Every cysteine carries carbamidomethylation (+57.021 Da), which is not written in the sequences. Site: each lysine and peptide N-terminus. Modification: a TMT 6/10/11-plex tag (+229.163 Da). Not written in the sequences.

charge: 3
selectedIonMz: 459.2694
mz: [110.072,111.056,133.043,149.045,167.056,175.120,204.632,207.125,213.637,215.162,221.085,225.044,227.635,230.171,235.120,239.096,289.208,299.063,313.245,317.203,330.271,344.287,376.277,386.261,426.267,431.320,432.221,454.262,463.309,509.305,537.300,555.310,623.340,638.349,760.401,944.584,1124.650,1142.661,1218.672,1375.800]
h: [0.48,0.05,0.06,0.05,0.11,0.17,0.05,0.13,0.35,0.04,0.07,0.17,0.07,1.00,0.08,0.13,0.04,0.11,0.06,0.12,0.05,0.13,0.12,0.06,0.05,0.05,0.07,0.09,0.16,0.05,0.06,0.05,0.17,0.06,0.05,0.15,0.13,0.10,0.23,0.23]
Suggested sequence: EKIDQER (0.90)
Modified residues: only the fixed ones | Calculated monoisotopic mass: 1374.7873 Da | Precursor error: -0.7 ppm | Intensity explained: 31%
Peak assignments: 175.120 [y1] | 230.171 [whole tag] | 432.221 [y3] | 509.305 [y6++] | 944.584 [b4] | 1375.800 [precursor]

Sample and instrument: The analysed material came from Homo sapiens. Sample details: strain: iPSC line with NKX2-1 GFP and SFTPC tdTomato reporters; material: iPSC-derived alveolar epithelial type 2 cells; genotype: doxycycline-inducible KRAS G12D in AAVS1; extract: whole proteome; tmt mix: doxycycline vs vehicle. Protease used: trypsin. The instrument in this experiment was Q Exactive HF-X. Fragment m/z values are singly charged equivalents where a charge could be assigned, and as recorded otherwise.